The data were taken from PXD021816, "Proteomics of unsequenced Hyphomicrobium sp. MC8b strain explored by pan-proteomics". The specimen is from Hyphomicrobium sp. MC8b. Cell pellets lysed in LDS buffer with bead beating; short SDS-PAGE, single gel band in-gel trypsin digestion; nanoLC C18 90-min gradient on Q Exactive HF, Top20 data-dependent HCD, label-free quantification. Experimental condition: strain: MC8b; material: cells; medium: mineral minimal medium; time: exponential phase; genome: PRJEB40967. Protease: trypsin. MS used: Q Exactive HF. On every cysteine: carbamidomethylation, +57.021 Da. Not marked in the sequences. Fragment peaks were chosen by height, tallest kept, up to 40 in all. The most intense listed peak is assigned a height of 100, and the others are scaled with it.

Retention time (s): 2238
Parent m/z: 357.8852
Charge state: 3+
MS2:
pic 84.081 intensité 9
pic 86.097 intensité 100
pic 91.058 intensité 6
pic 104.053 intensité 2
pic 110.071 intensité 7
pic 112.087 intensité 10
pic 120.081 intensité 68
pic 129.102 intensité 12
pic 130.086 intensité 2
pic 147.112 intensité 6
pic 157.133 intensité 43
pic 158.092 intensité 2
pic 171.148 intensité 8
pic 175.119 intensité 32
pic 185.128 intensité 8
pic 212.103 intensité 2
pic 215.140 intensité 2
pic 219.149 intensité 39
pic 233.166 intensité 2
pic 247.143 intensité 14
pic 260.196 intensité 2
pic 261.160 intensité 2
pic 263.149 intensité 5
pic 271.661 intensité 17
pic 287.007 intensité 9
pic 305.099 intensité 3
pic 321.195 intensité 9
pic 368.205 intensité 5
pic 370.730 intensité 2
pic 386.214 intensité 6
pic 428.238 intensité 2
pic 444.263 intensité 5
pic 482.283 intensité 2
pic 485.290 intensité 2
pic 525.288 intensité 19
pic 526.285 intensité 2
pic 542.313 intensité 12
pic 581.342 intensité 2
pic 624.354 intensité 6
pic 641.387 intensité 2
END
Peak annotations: y1 +R = 175.119, y4 +PNR = 542.313, y4++ = 271.661, y5 +V = 641.387, y5++ = 321.195, y6++ +V = 370.730, y7++ +F = 444.263, b2 +AL = 185.128, y1-NH3 = 158.092, y3-NH3 = 428.238, y4-NH3 = 525.288, y4-NH3++ = 263.149, y5-NH3 = 624.354, a2 = 157.133, internal-PN = 212.103, internal-FV-CO = 219.149, internal-LF-CO = 233.166, internal-FV = 247.143, internal-LF = 261.160, internal-PNR = 368.205, imm. L/I = 86.097, imm. R-NH3 = 112.087, imm. F = 120.081
Proposed sequence: ALFVVPNRR - 99%
Elemental formula: C49H82N16O11; Theoretical neutral mass: 1070.6349 Da; Mass error: -1.0 ppm; Matched intensity: 83%; Bonds covered: 5 of 8; Protein: Methyltransferase domain-containing protein (SAMN04488557_2757, A0A1I7NQ77); Protein positions: 128-136; Order not fixed by the main ion series: A1-L2, P6-R8